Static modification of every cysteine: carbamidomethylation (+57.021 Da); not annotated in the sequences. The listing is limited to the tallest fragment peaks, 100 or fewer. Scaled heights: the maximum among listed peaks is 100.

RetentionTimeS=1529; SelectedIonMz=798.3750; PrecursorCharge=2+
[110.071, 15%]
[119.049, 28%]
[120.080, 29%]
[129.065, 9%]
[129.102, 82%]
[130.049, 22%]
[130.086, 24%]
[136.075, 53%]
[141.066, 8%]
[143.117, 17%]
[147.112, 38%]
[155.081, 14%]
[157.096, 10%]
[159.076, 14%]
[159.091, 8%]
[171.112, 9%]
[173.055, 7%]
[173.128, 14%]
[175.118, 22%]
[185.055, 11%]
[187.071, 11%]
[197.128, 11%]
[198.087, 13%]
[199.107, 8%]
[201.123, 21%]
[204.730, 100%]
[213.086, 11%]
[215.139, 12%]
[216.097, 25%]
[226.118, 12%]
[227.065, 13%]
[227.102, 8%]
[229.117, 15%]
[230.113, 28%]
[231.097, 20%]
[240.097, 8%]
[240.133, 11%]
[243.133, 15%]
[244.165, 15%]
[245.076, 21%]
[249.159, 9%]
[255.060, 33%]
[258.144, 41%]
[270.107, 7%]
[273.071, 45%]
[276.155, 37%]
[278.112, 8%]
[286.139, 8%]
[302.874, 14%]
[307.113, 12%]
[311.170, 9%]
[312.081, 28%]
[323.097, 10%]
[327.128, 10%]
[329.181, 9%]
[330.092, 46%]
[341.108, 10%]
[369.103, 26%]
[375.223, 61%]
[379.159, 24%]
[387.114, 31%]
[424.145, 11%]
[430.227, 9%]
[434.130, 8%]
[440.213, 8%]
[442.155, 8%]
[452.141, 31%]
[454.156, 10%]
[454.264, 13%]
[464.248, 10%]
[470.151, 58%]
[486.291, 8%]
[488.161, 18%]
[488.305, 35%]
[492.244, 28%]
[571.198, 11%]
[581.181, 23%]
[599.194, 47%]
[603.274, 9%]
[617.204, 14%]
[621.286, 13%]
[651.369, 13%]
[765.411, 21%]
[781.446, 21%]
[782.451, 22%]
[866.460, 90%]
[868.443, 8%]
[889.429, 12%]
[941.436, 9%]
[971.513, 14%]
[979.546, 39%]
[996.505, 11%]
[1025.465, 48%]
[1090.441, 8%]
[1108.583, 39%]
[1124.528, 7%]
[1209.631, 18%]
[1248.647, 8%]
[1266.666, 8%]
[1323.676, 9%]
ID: [+42.0106]-DDGGTEITNYIVEK
Confidence in the match: 80%
Also possible: n/a
Observed mass: 1594.735 Da
Annotated peaks: 129.102: y1-H2O | 130.049: a1 | 130.086: y1-NH3 | 136.075: Y immonium | 141.066: internal-GT-H2O | 147.112: y1 | 159.076: internal-GT | 173.055: internal-DG | 197.128: internal-IT-H2O | 198.087: internal-TN-H2O | 201.123: internal-VE-CO | 213.086: internal-TE-H2O | 215.139: internal-IT | 216.097: internal-TN | 229.117: internal-VE | 231.097: internal-TE | 243.133: internal-EI | 245.076: a2 | 255.060: b2-H2O | 258.144: y2-H2O | 273.071: b2 | 276.155: y2 | 278.112: internal-NY | 311.170: internal-ITN-H2O | 312.081: b3-H2O | 329.181: internal-ITN | 330.092: b3 | 369.103: b4-H2O | 375.223: y3 | 379.159: internal-TNY | 387.114: b4 | 470.151: b5-H2O | 488.161: b5 | 488.305: y4 | 492.244: internal-ITNY | 599.194: b6-H2O | 617.204: b6 | 651.369: y5 | 765.411: y6 | 866.460: y7 | 979.546: y8 | 1108.583: y9 | 1209.631: y10 | 1248.647: y11-H2O | 1266.666: y11 | 1323.676: y12

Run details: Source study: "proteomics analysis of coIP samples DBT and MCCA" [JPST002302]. Sample species: Mus musculus. The digesting enzyme was trypsin. Which instrument and fragmentation? Q Exactive and HCD.